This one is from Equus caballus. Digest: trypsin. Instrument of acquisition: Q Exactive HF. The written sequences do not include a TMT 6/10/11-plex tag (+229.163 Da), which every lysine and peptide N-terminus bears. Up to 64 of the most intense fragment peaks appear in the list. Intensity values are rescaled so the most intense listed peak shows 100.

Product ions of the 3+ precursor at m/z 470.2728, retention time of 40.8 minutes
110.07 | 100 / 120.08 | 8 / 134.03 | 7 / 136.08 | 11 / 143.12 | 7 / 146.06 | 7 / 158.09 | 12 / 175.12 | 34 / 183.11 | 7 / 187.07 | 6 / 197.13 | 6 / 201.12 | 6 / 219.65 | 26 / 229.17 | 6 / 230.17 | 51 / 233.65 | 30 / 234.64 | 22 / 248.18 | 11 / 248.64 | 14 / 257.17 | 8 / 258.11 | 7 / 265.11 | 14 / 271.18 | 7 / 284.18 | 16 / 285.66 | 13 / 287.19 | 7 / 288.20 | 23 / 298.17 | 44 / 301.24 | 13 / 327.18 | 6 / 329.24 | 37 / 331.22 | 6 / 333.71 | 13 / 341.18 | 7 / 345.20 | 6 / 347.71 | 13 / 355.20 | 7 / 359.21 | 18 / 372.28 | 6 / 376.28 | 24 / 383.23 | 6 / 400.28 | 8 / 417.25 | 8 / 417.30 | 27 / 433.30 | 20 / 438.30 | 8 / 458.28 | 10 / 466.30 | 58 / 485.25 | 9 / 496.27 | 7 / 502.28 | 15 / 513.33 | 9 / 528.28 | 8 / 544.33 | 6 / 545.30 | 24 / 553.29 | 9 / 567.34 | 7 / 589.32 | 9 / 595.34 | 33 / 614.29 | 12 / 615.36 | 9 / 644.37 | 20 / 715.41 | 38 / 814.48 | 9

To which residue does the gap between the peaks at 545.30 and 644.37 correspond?
A difference of 99.07 is observed; it matches valine (V), residue mass 99.07.

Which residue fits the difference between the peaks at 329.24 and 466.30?
The residue mass of histidine (H) is 137.06, which matches the gap of 137.06.

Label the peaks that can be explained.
[(175.12, "y1"), (288.20, "y2"), (417.25, "y3"), (545.30, "y4"), (644.37, "y5"), (715.41, "y6"), (814.48, "y7"), (329.24, "b1"), (466.30, "b2"), (233.65, "b2(2+)"), (595.34, "b3"), (298.17, "b3(2+)"), (347.71, "b4(2+)"), (383.23, "b5(2+)"), (158.09, "y1-17"), (271.18, "y2-17"), (528.28, "y4-17"), (301.24, "a1"), (438.30, "a2"), (567.34, "a3"), (258.11, "internal QE"), (110.07, "immonium H"), (230.17, "cleaved tag")]

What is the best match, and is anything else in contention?
* VHEVAVQELR	99%

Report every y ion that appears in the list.
y1, y2, y3, y4, y5, y6 and y7.